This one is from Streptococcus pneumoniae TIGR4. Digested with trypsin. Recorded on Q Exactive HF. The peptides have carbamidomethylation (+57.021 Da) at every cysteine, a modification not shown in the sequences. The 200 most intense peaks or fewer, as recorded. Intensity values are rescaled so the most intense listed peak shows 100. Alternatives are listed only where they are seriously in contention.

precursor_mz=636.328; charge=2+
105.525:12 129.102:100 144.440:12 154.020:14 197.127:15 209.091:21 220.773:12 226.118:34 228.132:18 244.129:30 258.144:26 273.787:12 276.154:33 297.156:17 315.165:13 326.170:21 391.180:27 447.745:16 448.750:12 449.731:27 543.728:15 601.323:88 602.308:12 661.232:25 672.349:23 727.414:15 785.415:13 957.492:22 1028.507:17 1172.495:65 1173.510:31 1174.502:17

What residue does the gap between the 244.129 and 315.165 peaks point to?
The peaks are 71.036 apart, matching alanine (A) with residue mass 71.037.

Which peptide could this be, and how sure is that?
DKAGDIAPIDEK, firm, 99%

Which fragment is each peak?
| m/z | ion |
|---|---|
| 276.15 | y2+ |
| 391.18 | y3+ |
| 601.32 | y5+ |
| 672.35 | y6+ |
| 957.49 | y9+ |
| 1028.51 | y10+ |
| 244.13 | b2+ |
| 315.17 | b3+ |
| 129.10 | y1-H2O+ |
| 258.14 | y2-H2O+ |
| 226.12 | b2-H2O+ |
| 297.16 | b3-H2O+ |
| 326.17 | internal PID |

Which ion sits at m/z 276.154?
m/z 276.154 is y2+: the last 2 residues (EK), charge 1+.

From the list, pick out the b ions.
b2 and b3.

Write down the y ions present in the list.
y2, y3, y5, y6, y9 and y10.